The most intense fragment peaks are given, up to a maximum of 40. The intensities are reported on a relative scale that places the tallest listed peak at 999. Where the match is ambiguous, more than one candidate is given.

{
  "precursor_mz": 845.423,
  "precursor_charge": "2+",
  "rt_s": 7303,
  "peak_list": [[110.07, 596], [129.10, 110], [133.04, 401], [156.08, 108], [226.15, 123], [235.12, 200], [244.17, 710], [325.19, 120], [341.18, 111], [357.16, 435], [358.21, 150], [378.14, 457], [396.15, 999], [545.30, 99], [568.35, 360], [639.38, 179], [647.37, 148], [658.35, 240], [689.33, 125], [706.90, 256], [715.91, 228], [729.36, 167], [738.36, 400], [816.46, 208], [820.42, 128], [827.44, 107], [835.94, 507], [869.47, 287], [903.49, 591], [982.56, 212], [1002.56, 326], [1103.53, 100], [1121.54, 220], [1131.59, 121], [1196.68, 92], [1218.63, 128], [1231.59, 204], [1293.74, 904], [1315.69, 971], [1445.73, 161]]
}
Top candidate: LTC(+57.02)PSEVSGTILQER [good]
Chemical formula: C70H120N20O26S
Monoisotopic mass: 1688.8403 Da
Intensity explained: 33%
Backbone bonds with an ion: 7 of 14
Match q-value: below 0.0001
Protein match: Muscular LMNA-interacting protein (MLIP, Q5VWP3)
Location: 106-120
Taxon: Homo sapiens
Measured neutral mass: 1688.831 Da
Order taken from the database: L1-T2, S5-E6, G9-I11, L12-R15
Peak identities: [(545.30, "y4"), (816.46, "y7"), (903.49, "y8"), (1002.56, "y9"), (1218.63, "y11"), (1315.69, "y12"), (658.35, "y12 2+"), (738.36, "y13 2+"), (729.36, "y13-H2O 2+"), (357.16, "b3-H2O"), (133.04, "C(cam) immonium")]

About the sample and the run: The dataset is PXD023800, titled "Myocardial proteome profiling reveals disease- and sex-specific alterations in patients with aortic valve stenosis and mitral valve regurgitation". The sample was obtained from Homo sapiens. Sample conditions: run type: pooled QC; method: Q Exactive HF-X, label-free data-dependent acquisition, unfractionated. Digestion enzyme: trypsin. Fragmentation was done with HCD.